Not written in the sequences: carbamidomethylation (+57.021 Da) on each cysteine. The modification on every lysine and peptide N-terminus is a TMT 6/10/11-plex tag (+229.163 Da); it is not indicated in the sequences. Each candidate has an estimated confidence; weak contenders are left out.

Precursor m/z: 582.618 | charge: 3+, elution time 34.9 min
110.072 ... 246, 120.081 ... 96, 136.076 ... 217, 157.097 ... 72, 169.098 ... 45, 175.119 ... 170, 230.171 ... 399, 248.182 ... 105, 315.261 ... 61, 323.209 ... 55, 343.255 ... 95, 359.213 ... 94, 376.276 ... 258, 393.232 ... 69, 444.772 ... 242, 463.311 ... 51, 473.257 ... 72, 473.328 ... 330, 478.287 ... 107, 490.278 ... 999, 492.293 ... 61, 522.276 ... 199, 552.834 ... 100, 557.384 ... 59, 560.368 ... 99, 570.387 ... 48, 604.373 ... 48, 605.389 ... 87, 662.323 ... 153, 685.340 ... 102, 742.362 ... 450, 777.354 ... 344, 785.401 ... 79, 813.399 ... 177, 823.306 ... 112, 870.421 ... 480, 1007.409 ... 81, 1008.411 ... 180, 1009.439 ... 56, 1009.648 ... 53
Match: EYYGAGVDGDPAFR
Posterior probability: 99%
Formula: C76[13C]4H113N18[15N]O25; Theoretical neutral mass: 1744.8260 Da; Share of listed intensity explained: 60%; Backbone bonds with an ion: 10 of 13; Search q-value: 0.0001; Order not fixed by the main ion series: G9-D10, P11-F13
What each peak is:
- 120.081: Imm-F
- 136.076: Imm-Y
- 157.097: int GV
- 169.098: int PA
- 175.119: y1
- 230.171: whole tag
- 359.213: b1
- 490.278: y4
- 522.276: b2
- 662.323: y6
- 685.340: b3
- 742.362: b4
- 777.354: y7
- 785.401: a5
- 813.399: b5
- 870.421: b6

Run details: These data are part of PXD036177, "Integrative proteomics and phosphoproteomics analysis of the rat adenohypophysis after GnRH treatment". The sample was sourced from Rattus norvegicus. Recorded for this sample: material: adenohypophysis; multiplexed conditions: negative control and GnRH (gonadorelin) treated. The digest was prepared with trypsin. Precursors were fragmented using HCD; instrument: Q Exactive HF.